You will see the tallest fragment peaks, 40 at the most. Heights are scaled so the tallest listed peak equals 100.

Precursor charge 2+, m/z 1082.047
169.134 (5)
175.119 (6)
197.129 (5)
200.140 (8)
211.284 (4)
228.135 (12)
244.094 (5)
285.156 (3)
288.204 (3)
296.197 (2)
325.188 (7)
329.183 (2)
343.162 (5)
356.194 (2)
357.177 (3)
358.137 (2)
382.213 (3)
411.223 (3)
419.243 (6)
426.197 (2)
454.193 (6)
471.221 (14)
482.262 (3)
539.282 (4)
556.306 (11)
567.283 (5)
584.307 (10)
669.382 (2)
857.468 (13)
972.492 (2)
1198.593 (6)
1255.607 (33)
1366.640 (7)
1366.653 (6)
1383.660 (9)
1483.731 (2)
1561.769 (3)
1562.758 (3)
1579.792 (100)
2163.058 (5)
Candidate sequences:
1. NLDAGLPVQGPEDSTLHMIR, firm, 99%
Mods: none
Chemical formula: C92H151N27O31S
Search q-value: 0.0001
Neutral mass: 2162.079 Da
Residues the ladder does not order: N1-L2, A4-G5, P7-V8, P11-E12, S14-T15
Interpreted peaks: 169.134 internal PV-CO, 175.119 y1, 197.129 internal PV, 200.140 a2, 228.135 b2, 244.094 internal DAG, 285.156 internal VQG, 288.204 y2, 325.188 internal PVQ, 343.162 b3, 357.177 internal LDAG, 419.243 y3, 454.193 b5-NH3, 471.221 b5, 539.282 y4-NH3, 556.306 y4, 567.283 b6-NH3, 584.307 b6, 669.382 y5, 857.468 y7, 972.492 y8, 1198.593 y10, 1255.607 y11, 1366.640 y12-NH3, 1383.660 y12, 1561.769 y14-H2O, 1562.758 y14-NH3, 1579.792 y14

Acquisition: Sample from Bacillus subtilis subsp. subtilis str. 168. Experimental condition: strain: 168. The protease here was trypsin. Instrument: Q Exactive.